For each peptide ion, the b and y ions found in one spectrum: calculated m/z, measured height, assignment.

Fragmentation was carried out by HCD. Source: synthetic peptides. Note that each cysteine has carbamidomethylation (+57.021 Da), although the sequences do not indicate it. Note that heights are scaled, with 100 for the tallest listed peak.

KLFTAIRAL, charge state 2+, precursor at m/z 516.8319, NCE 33
242.186, 7.0 (b2) / 359.240, 3.0 (y3) / 389.255, 3.0 (b3) / 415.766, 2.0 (b7++) / 472.324, 5.0 (y4) / 543.361, 12.0 (y5) / 561.340, 1.0 (b5) / 644.409, 33.0 (y6) /
791.477, 100.0 (y7) / 904.561, 48.0 (y8)

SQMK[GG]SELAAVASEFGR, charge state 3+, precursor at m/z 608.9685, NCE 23
175.119, 6.0 (y1) / 216.098, 15.0 (b2) / 232.140, 4.0 (y2) / 333.664, 4.0 (y6++) / 347.138, 5.0 (b3) / 379.209, 17.0 (y3) / 383.198, 9.0 (y7++) / 418.717, 5.0 (y8++) /
454.235, 2.0 (y9++) / 459.721, 7.0 (b7++) / 495.240, 26.0 (b8++) / 508.251, 20.0 (y4) / 510.777, 1.0 (y10++) / 530.758, 53.0 (b9++) / 580.292, 39.0 (b10++) / 589.276, 4.0 (b4) /
595.283, 75.0 (y5) / 615.811, 17.0 (b11++) / 659.327, 4.0 (b12++) / 666.321, 100.0 (y6) / 723.848, 2.0 (b13++) / 739.884, 4.0 (y13++) / 765.389, 35.0 (y7) / 797.383, 2.0 (b14++) /
805.404, 11.0 (y14++) / 836.426, 20.0 (y8) / 907.463, 8.0 (y9) / 918.435, 7.0 (b7) / 989.472, 9.0 (b8) / 1060.509, 24.0 (b9) / 1159.578, 2.0 (b10)

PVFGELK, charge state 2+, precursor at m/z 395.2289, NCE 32
147.113, 60.0 (y1) / 197.128, 50.0 (b2) / 260.197, 78.0 (y2) / 344.197, 5.0 (b3) / 389.239, 7.0 (y3) / 401.218, 9.0 (b4) / 446.261, 34.0 (y4) / 530.261, 9.0 (b5) /
593.329, 100.0 (y5) / 692.398, 54.0 (y6)

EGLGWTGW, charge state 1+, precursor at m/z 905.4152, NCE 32
187.071, 31.0 (b2) / 205.097, 100.0 (y1) / 262.119, 55.0 (y2) / 300.155, 15.0 (b3) / 357.177, 58.0 (b4) / 363.166, 80.0 (y3) / 543.256, 42.0 (b5) / 549.246, 21.0 (y4) /
644.304, 33.0 (b6) / 701.325, 23.0 (b7)